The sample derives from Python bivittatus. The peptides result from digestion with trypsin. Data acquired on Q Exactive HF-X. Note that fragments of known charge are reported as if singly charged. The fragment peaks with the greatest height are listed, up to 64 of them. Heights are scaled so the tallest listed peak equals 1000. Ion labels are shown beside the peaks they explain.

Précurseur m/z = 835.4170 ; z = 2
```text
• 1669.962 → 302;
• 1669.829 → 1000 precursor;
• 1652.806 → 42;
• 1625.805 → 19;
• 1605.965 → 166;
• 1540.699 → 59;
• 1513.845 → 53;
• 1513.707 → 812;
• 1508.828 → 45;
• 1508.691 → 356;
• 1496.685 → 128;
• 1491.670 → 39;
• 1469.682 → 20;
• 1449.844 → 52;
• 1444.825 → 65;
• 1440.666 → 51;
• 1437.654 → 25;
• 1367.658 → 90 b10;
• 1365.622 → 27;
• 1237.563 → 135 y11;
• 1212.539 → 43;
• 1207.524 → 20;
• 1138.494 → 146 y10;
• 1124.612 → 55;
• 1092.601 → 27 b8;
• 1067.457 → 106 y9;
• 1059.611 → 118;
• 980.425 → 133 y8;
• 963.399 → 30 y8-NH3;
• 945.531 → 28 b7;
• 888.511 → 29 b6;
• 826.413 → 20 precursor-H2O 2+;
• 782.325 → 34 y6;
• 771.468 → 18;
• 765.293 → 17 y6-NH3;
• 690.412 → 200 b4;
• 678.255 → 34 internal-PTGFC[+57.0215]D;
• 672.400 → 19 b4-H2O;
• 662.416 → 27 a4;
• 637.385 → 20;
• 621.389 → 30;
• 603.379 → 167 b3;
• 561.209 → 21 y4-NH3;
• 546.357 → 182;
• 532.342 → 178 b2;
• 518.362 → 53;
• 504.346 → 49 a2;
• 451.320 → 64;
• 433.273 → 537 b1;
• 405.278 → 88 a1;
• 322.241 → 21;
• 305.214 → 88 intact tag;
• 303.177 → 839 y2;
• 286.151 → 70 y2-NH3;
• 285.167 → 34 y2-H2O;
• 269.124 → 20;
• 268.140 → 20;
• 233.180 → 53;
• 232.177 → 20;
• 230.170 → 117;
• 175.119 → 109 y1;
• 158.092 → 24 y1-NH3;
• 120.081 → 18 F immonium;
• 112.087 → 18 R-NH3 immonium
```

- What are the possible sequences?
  {"[+304.2071]-QVASPTGFC[+57.0215]DQR": "99%"}

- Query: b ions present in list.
  b1, b2, b3, b4, b6, b7, b8 and b10.

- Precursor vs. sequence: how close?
  Theoretical m/z 835.4180; mass error -1.2 ppm.